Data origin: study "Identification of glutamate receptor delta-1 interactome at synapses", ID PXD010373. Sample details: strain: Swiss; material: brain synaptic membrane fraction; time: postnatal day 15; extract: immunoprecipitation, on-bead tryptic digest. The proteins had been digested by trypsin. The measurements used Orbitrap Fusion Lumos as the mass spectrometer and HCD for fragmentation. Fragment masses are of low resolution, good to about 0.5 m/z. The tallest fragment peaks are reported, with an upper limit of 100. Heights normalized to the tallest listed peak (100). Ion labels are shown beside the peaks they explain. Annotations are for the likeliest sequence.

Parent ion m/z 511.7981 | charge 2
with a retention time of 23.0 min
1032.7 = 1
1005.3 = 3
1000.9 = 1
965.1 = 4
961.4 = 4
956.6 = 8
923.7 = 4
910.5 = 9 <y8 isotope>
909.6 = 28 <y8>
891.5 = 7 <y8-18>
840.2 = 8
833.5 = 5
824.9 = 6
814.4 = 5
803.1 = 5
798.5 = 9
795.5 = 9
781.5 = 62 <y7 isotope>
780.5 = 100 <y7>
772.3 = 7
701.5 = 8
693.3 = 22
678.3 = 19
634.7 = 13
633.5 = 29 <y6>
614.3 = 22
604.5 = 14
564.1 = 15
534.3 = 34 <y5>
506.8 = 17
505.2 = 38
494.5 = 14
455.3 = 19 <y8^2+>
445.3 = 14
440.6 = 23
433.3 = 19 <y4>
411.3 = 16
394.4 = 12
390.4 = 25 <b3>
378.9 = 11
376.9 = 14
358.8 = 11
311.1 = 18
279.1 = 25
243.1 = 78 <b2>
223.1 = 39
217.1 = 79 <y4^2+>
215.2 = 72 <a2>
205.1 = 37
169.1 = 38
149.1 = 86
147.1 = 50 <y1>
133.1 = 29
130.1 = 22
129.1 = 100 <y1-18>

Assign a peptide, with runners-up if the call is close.
1. IEFVTGTKK (prob. 0.99)

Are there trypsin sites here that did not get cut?
1, namely after K8.